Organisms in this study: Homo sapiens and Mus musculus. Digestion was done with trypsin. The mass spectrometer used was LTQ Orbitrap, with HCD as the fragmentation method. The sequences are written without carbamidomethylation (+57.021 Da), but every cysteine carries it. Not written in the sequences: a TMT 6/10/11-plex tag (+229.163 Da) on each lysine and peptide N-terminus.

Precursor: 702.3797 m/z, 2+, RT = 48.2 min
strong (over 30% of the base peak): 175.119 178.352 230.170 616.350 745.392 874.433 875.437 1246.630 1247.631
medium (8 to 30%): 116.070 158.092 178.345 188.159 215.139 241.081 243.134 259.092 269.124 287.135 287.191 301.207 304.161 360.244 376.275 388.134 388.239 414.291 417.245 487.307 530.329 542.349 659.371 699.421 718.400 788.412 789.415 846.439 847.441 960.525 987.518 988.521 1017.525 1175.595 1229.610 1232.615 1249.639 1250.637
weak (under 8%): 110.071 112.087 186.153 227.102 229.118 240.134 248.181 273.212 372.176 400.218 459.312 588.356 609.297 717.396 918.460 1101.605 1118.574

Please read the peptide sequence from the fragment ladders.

Precursor record: m/z 702.3797 | charge 2+ | neutral mass 1402.745 Da.

y ladder, read from the C-terminal end, beginning with water plus a proton (19.018):
y1 175.119: +156.101 = R
y2 304.161: +129.042 = E
y3 417.245: +113.084 = L/I
y4 530.329: +113.084 = L/I
y5 659.371: +129.042 = E
y6 788.412: +129.041 = E
Step from the final y ion to the whole peptide (MH+): 615.34 = residues not identified by this step

b ions, from the N-terminus, starting at a proton (1.007):
b1 287.191: +286.184 = G with the terminal +229.16
b2 388.239: +101.048 = T
b3 487.307: +99.068 = V
b4 616.350: +129.043 = E
b5 745.392: +129.042 = E
b6 874.433: +129.041 = E
b7 987.518: +113.085 = L/I
How far from the last b ion to MH+ minus water? 398.22 = residues not identified by this step

The spectrum matches GTVEEEIIER, whose calculated mass is 1402.751 Da. The masses do not tell L from I, so that choice is not read from the ladders.

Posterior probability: 99%
Identified fragments: 175.119 y1, 230.170 intact tag, 874.433 b6, 745.392 b5, 616.350 b4, 487.307 b3, 388.239 b2, 846.439 a6, 530.329 y4, 158.092 y1-NH3, 659.371 y5, 287.135 y2-NH3, 287.191 b1, 987.518 b7, 304.161 y2, 360.244 a2, 388.134 int EEE, 788.412 y6, 417.245 y3, 717.396 a5, 112.087 immonium R-NH3, 372.176 int EEI, 400.218 y3-NH3, 459.312 a3, 588.356 a4